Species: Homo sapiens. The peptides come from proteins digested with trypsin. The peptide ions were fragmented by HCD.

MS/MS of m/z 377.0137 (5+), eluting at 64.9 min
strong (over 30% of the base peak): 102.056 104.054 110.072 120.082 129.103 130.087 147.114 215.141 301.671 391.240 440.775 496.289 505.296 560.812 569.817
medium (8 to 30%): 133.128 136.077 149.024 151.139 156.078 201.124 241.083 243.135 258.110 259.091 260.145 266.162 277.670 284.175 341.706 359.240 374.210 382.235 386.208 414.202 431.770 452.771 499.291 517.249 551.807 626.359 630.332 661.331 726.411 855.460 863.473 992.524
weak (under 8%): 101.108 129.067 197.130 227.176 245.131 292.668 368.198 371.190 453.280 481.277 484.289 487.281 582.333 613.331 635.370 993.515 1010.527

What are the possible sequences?
MKQEILEEVVRELHK
Match confidence: very strong, 99%

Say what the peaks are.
{"y1": 147.114, "y2": 284.175, "y5(2+)": 341.706, "y6(2+)": 391.240, "y7(2+)": 440.775, "y8(2+)": 505.296, "y9(2+)": 569.817, "y10(2+)": 626.359, "b2": 260.145, "b4": 517.249, "b5": 630.332, "y1-18": 129.103, "y1-17": 130.087, "y2-18": 266.162, "y6-18(2+)": 382.235, "y7-18(2+)": 431.770, "y8-18(2+)": 496.289, "y9-18(2+)": 560.812, "internal EI-28": 215.141, "internal IL": 227.176, "internal EI": 243.135, "internal QE": 258.110, "internal KQE-18": 368.198, "internal KQE": 386.208, "internal EVVR": 484.289, "internal KQEI": 499.291, "K immonium": 101.108, "E immonium": 102.056, "M immonium": 104.054, "H immonium": 110.072}

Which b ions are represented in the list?
b2, b4 and b5.